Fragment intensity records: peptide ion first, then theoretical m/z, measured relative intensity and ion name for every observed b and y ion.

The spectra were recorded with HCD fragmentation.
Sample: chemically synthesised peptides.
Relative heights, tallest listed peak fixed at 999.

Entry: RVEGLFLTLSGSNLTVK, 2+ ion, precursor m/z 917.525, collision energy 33
147.113	999	y(1)
246.181	679	y(2)
347.229	649	y(3)
385.219	370	b(3)
458.766	290	b(8)²⁺
460.313	240	y(4)
555.325	290	b(5)
558.824	210	b(10)²⁺
574.356	90	y(5)
630.851	100	b(12)²⁺
702.393	480	b(6)
718.409	190	y(7)
744.414	210	b(14)²⁺
794.938	150	b(15)²⁺
805.441	190	y(8)
815.477	919	b(7)
916.525	789	b(8)
1029.609	799	b(9)
1116.641	420	b(10)
1173.663	290	b(11)
1260.695	400	b(12)
1374.738	609	b(13)
1487.822	420	b(14)
1588.869	240	b(15)
1687.938	100	b(16)

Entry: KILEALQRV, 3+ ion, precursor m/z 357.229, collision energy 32
118.086	30	y(1)
242.186	30	b(2)
258.169	20	y(4)²⁺
274.187	110	y(2)
355.270	120	b(3)
402.246	999	y(3)
484.313	80	b(4)
515.330	330	y(4)
555.350	130	b(5)
586.367	100	y(5)
715.410	10	y(6)

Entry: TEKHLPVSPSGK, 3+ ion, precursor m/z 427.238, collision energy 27
147.113	40	y(1)
194.613	50	y(4)²⁺
204.134	70	y(2)
231.098	80	b(2)
238.129	40	y(5)²⁺
248.629	40	b(4)²⁺
305.171	150	b(5)²⁺
336.190	999	y(7)²⁺
353.698	90	b(6)²⁺
359.193	50	b(3)
388.219	440	y(4)
392.732	40	y(8)²⁺
403.232	80	b(7)²⁺
446.748	40	b(8)²⁺
461.261	70	y(9)²⁺
475.251	659	y(5)
496.251	250	b(4)
525.309	100	y(10)²⁺
538.790	10	b(10)²⁺
567.301	20	b(11)²⁺
574.320	260	y(6)
589.830	60	y(11)²⁺
609.336	430	b(5)
671.372	669	y(7)
784.456	50	y(8)
805.457	20	b(7)
892.489	20	b(8)

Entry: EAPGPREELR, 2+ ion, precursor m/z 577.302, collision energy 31
175.119	370	y(1)
201.087	70	b(2)
288.203	849	y(2)
400.225	20	y(6)²⁺
417.246	60	y(3)
477.262	350	y(8)²⁺
512.780	999	y(9)²⁺
546.288	20	y(4)
737.358	120	b(7)
866.400	609	b(8)
953.516	20	y(8)
979.484	160	b(9)

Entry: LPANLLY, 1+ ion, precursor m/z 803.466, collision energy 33
211.144	140	b(2)
282.181	180	b(3)
295.165	40	y(2)
396.224	999	b(4)
509.308	480	b(5)
622.392	150	b(6)
690.382	70	y(6)

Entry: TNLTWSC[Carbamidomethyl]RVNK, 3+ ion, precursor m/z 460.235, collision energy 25
147.113	80	y(1)
216.098	460	b(2)
261.156	40	y(2)
329.182	60	b(3)
338.682	20	y(5)²⁺
382.198	130	y(6)²⁺
430.230	20	b(4)
475.237	819	y(7)²⁺
516.325	20	y(4)
525.761	799	y(8)²⁺
582.303	999	y(9)²⁺
639.325	300	y(10)²⁺
676.356	50	y(5)
763.388	220	y(6)
949.467	90	y(7)
1050.515	40	y(8)

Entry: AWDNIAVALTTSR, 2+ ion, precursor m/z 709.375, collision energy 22
175.119	10	y(1)
258.124	170	b(2)
262.151	30	y(2)
363.199	70	y(3)
373.151	70	b(3)
464.246	180	y(4)
487.194	110	b(4)
577.330	190	y(5)
600.278	390	b(5)
648.367	450	y(6)
671.315	120	b(6)
673.857	20	y(12)²⁺
747.436	340	y(7)
770.383	120	b(7)
818.473	999	y(8)
841.420	60	b(8)
931.557	90	y(9)
954.504	60	b(9)
1045.600	90	y(10)
1055.552	20	b(10)
1160.627	220	y(11)

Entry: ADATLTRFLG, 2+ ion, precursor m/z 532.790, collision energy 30
187.071	493	b(2)
189.123	169	y(2)
258.108	229	b(3)
359.156	144	b(4)
365.198	108	b(7)²⁺
492.293	132	y(4)
497.272	241	y(9)²⁺
593.341	999	y(5)
706.425	842	y(6)
729.389	193	b(7)
807.472	638	y(7)
876.457	277	b(8)
878.509	470	y(8)

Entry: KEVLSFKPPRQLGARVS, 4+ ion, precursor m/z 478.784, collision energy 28
360.881	179	y(10)³⁺
361.219	89	y(3)
403.579	30	y(11)³⁺
475.286	104	b(12)³⁺
481.612	30	y(13)³⁺
489.278	15	y(5)
492.291	119	y(9)²⁺
519.307	30	y(14)³⁺
540.817	999	y(10)²⁺
552.330	89	y(15)³⁺
557.329	30	b(5)
595.344	239	y(16)³⁺
604.865	75	y(11)²⁺
678.399	30	y(12)²⁺
704.398	60	b(6)
721.915	45	y(13)²⁺
778.457	30	y(14)²⁺

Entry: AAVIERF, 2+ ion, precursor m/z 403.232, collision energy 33
143.081	270	b(2)
166.086	70	y(1)
242.150	60	b(3)
282.661	20	y(4)²⁺
322.187	160	y(2)
451.230	450	y(3)
564.314	999	y(4)
663.382	649	y(5)
734.420	150	y(6)

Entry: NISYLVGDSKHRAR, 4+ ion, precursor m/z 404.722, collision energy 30
175.119	110	y(1)
228.134	100	b(2)
246.156	30	y(2)
252.153	90	y(6)³⁺
270.162	30	y(4)²⁺
309.502	90	y(8)³⁺
315.166	20	b(3)
334.209	20	y(5)²⁺
342.525	80	y(9)³⁺
377.725	410	y(6)²⁺
380.220	50	y(10)³⁺
434.574	10	y(11)³⁺
435.239	100	y(7)²⁺
463.749	999	y(8)²⁺
478.230	20	b(4)
513.284	659	y(9)²⁺
539.316	20	y(4)
569.826	549	y(10)²⁺
591.314	20	b(5)
651.357	50	y(11)²⁺
694.873	20	y(12)²⁺

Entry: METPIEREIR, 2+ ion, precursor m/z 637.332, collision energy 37
175.119	999	y(1)
261.090	639	b(2)
288.203	889	y(2)
362.138	150	b(3)
417.246	60	y(3)
456.767	300	y(7)²⁺
507.291	719	y(8)²⁺
571.812	150	y(9)²⁺
857.419	180	b(7)
912.526	160	y(7)
986.461	320	b(8)

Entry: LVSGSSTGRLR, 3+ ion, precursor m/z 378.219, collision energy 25
175.119	10	y(1)
213.160	40	b(2)
388.722	10	y(7)²⁺
417.233	60	y(8)²⁺
460.749	999	y(9)²⁺
510.283	180	y(10)²⁺

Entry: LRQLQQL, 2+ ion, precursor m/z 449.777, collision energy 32
132.102	270	y(1)
256.171	40	b(4)²⁺
260.160	90	y(2)
270.192	170	b(2)
320.200	40	b(5)²⁺
384.230	20	b(6)²⁺
398.251	959	b(3)
511.335	949	b(4)
639.394	999	b(5)
767.452	280	b(6)